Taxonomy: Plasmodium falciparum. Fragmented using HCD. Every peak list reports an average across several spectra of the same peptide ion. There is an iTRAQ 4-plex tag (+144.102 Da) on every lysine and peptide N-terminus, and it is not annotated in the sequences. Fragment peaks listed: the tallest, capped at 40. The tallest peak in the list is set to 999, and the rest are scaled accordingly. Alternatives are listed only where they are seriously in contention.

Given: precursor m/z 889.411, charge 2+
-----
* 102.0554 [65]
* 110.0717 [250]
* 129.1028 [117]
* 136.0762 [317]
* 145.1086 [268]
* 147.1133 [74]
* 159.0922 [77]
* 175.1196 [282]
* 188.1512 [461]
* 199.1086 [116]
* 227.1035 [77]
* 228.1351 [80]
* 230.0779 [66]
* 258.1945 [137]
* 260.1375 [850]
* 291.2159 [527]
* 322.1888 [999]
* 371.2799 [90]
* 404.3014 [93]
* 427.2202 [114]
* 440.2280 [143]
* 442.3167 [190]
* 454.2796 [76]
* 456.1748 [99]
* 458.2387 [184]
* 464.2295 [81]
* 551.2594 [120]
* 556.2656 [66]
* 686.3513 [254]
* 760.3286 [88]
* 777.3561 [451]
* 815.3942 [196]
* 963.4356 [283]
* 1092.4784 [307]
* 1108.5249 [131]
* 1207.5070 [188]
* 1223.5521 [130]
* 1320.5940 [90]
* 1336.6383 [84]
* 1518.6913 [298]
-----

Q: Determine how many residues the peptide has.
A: A total of 13 residues.

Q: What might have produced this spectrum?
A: DPTLDEWPENDFR [99%]

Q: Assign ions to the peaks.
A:
322.1888 y2
260.1375 b1
777.3561 y6
1092.4784 y8
1518.6913 y12
963.4356 y7
175.1196 y1
145.1086 cleaved tag
686.3513 b5
815.3942 b6
1207.5070 y9
458.2387 b3
440.2280 b3-H2O
551.2594 y4
199.1086 internal PT
427.2202 internal PTLD
456.1748 internal PEND
1320.5940 y10
760.3286 y6-NH3
227.1035 internal PE
159.0922 imm. W
230.0779 internal ND
556.2656 internal PTLDE
102.0554 imm. E

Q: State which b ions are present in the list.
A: b1, b3, b5 and b6.